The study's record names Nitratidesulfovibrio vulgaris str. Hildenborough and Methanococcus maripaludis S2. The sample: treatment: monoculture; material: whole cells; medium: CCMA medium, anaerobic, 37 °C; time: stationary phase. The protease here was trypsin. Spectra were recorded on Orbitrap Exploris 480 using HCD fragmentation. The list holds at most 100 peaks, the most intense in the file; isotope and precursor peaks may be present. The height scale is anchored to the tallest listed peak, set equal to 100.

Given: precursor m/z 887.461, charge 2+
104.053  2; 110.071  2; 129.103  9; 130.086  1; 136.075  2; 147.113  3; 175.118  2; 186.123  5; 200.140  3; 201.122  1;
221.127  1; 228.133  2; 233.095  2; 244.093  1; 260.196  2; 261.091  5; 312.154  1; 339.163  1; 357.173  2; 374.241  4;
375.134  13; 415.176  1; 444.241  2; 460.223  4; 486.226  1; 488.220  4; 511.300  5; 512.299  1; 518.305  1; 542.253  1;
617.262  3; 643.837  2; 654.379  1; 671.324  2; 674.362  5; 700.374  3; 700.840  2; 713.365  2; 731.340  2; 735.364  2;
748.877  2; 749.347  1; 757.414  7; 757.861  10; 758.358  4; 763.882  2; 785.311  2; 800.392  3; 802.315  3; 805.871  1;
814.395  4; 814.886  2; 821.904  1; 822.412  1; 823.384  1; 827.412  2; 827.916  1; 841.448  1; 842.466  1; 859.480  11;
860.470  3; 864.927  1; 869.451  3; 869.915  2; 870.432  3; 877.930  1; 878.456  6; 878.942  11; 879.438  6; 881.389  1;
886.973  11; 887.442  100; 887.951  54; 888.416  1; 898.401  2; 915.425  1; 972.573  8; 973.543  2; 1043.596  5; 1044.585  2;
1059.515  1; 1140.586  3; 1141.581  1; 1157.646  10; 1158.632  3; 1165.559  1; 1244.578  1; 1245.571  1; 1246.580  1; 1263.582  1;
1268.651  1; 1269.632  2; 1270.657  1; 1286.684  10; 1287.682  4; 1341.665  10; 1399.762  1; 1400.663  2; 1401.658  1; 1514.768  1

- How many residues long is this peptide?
  15 residues in total.

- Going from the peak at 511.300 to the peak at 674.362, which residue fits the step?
  They sit 163.062 apart, and that matches tyrosine (Y) (residue mass 163.063).

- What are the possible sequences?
  #1 MENLENALGKYHNIK - 0.90

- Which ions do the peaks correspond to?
    375.134 b3
  859.480 y7
  878.942 parent-NH3++
  1157.646 y10
  1286.684 y11
  757.861 b13++
  129.103 y1-H2O
  972.573 y8
  757.414 y13++
  879.438 parent-NH3++ isotope
  878.456 parent-H2O++
  674.362 y5
  261.091 b2
  511.300 y4
  186.123 int(GK)
  1043.596 y9
  758.358 b13++ isotope
  374.241 y3
  814.395 b14++
  488.220 b4
  1287.682 y11 isotope
  460.223 a4
  147.113 y1
  200.140 int(NL-CO)
  617.262 b5
  700.374 y12++
  1400.663 b12
  228.133 int(NL)
  136.075 Y immonium
  233.095 a2
  110.071 H immonium
  104.053 M immonium
  700.840 b12++
  898.401 b8-NH3
  785.311 b7-NH3
  643.837 y11++
  260.196 y2
  244.093 int(EN)
  1268.651 y11-H2O
  1263.582 b11
  130.086 y1-NH3
  915.425 b8
  805.871 b14-NH3++
  1245.571 b11-H2O
  1399.762 y12
  542.253 b10-NH3++
  1401.658 b12 isotope
  842.466 y7-NH3
  1246.580 b11-H2O isotope
  749.347 b13-NH3++
  512.299 y4 isotope
  415.176 int(YHN)

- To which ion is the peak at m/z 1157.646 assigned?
  Identity of m/z 1157.646: y10 - the last 10 residues (NALGKYHNIK), charge 1+.